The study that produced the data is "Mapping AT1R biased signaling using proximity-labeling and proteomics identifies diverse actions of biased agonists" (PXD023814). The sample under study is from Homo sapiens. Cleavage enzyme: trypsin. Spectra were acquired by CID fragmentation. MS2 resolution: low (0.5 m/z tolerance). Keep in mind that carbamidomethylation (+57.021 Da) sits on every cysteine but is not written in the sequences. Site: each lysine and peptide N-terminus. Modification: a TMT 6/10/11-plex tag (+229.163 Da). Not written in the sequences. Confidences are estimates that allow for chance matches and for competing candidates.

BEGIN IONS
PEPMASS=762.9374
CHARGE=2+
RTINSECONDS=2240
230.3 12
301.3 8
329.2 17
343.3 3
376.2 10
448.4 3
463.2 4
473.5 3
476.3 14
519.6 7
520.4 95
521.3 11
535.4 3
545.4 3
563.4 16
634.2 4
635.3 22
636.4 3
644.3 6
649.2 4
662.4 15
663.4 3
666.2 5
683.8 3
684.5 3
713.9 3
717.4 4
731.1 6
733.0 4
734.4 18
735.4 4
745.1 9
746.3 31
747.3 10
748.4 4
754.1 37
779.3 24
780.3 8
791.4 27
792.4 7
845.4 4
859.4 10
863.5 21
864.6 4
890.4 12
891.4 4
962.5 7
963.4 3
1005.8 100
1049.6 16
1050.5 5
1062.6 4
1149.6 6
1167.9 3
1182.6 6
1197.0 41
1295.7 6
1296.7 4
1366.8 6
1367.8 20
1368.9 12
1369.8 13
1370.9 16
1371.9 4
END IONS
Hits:
1) VFSVEVDGSK	0.99
Matched intensity: 52%; Bond coverage: 9 of 9; From protein: Propionyl-CoA carboxylase alpha chain, mitochondrial (PCCA, P05165); Protein's organism: Homo sapiens; Termini: one end was not made by the enzyme; Order not shown by the fragments: none
Fragment matches:
301.3 → a1
329.2 → b1
376.2 → y1
448.4 → a2
463.2 → y2
476.3 → b2
520.4 → y3
521.3 → y3 M+1
535.4 → a3
545.4 → b3-H2O
563.4 → b3
635.3 → y4
636.4 → y4 M+1
644.3 → b4-H2O
662.4 → b4
663.4 → b4 M+1
717.4 → y5-NH3
734.4 → y5
735.4 → y5 M+1
754.1 → p-H2O^2+
791.4 → b5
792.4 → b5 M+1
845.4 → y6-H2O
863.5 → y6
864.6 → y6 M+1
890.4 → b6
891.4 → b6 M+1
962.5 → y7
963.4 → y7 M+1
1049.6 → y8
1050.5 → y8 M+1
1062.6 → b8
1149.6 → b9